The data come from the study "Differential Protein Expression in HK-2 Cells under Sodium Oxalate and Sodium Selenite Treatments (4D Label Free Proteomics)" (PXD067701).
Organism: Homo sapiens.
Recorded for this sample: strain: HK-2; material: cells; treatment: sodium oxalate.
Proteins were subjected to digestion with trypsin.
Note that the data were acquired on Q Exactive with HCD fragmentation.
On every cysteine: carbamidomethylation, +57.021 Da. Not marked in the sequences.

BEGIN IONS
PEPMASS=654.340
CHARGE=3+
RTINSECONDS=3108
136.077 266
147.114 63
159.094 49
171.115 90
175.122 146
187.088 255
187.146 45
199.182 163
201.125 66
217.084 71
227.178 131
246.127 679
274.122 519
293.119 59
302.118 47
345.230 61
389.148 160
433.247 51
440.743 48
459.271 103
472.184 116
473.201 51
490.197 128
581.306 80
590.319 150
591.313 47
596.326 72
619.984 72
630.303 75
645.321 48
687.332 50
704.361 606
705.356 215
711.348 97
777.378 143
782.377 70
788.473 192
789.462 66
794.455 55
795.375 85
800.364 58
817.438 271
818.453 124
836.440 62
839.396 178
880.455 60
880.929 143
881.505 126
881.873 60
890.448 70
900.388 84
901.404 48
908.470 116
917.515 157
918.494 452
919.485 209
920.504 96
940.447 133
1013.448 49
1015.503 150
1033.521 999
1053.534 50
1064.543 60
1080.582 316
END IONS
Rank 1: EPIHGNFLLTGAYDNTAK (90%)
Intensity explained: 20% | Bonds covered: 8 of 17 | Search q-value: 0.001 | Specificity: one end was not made by the enzyme | Residues the ladder does not order: E1-F7, Y13-D14, N15-A17
Annotation: y1 (147.11), y4 (433.25), y6 (711.35), y7 (782.38), y8 (839.40), y9 (940.45), y10 (1053.53), b7 (795.38), b8 (908.47), b11²⁺ (590.32), y2-NH3 (201.13), y13-H2O²⁺ (705.36), b6-H2O (630.30), b7-H2O (777.38), b8-H2O (890.45), b11-H2O²⁺ (581.31), immonium Y (136.08)